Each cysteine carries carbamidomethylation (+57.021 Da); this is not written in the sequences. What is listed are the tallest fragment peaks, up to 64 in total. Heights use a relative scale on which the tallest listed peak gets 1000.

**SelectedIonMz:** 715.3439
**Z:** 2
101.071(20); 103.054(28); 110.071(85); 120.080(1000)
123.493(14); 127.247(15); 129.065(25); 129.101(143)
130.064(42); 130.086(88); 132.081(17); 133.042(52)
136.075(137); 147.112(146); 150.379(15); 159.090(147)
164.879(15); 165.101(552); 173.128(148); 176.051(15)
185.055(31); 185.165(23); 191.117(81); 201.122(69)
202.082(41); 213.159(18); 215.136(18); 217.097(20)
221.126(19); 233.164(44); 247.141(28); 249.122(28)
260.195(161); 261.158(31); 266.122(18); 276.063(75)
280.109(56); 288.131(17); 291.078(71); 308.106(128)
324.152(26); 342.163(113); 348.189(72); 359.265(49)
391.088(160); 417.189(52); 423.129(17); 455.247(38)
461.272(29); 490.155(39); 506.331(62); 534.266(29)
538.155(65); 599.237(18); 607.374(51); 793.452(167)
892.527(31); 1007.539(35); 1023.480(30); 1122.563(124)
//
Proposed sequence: FCDDVWTFVIK (confident)
Modified residues: only the fixed ones; Elemental formula: C68H96N14O18S; Precursor error: -1.1 ppm; Intensity explained: 63%; Cleavages seen: 9 of 10; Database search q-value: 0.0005; Protein match: Transcription initiation factor IIA subunit 2 (DASC09_020480, A0AAV5QKP6); Location: 71-81; Measured neutral mass: 1428.673 Da; Order not fixed by the main ion series: F1-C2
Matched peaks: 120.080: Imm-F; 793.452: y6; 260.195: y2; 391.088: CDD internal; 159.090: Imm-W; 147.112: y1; 129.101: y1-H2O; 308.106: b2; 1122.563: y9; 130.086: y1-NH3; 276.063: CD internal; 348.189: TFV internal; 538.155: b4; 506.331: y4; 280.109: a2; 133.042: Imm-C(cam); 607.374: y5; 359.265: y3; 490.155: CDDV internal; 1007.539: y8; 892.527: y7; 461.272: TFVI internal; 534.266: VWTF internal; 249.122: TF internal; 247.141: FV internal; 185.165: VI-CO internal; 221.126: TF-CO internal; 213.159: VI internal; 288.131: WT internal; 423.129: b3

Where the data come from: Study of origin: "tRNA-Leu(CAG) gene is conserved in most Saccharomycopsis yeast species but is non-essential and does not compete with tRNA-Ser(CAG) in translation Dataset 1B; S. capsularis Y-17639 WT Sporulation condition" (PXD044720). Sample from Saccharomycopsis capsularis. Cells from YM agar (25 °C, 24 days) lysed and digested with LysC/trypsin using Preomics iST kit, with or without iST fractionation; C18 nanoLC, 60 or 180 min gradient, Q Exactive DDA top-12 HCD. Experimental condition: strain: Y-17639; genotype: wild type; material: cells; medium: YM agar; time: 24 days; condition: sporulation. Enzyme used for proteolysis: trypsin. The instrument was Q Exactive. Multiply charged fragments may be listed at their singly charged m/z, since the data were charge-deconvoluted.